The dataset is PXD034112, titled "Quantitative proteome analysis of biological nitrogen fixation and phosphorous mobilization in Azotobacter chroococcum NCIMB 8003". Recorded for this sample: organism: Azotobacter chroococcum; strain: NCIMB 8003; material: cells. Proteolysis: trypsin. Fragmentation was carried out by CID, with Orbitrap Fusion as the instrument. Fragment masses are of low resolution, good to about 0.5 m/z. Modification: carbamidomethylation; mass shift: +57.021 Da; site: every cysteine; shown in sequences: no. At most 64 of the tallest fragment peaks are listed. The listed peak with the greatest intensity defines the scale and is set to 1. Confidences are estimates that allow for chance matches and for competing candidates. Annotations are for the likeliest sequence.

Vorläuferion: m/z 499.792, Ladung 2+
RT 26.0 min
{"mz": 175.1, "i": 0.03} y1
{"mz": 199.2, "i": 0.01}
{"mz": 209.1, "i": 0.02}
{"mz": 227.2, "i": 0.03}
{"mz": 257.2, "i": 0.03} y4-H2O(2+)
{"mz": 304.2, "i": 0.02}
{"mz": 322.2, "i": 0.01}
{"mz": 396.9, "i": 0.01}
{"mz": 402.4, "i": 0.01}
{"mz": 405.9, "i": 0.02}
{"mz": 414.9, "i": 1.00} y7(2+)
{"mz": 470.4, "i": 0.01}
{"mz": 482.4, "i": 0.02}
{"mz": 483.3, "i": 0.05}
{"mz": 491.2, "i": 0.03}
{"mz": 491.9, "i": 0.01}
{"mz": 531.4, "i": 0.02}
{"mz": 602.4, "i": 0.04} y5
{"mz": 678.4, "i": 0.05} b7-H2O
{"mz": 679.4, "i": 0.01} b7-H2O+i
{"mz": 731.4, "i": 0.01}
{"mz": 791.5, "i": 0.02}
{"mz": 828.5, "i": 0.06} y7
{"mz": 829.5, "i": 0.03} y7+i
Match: GLPEAEVKR
Confidence: very high, 99%
Modifications: none
Calculated mass: 997.5556 Da
Cleavages seen: 3 of 8
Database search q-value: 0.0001
Stretches of unproven order: G1-L2, P3-E4, A5-K8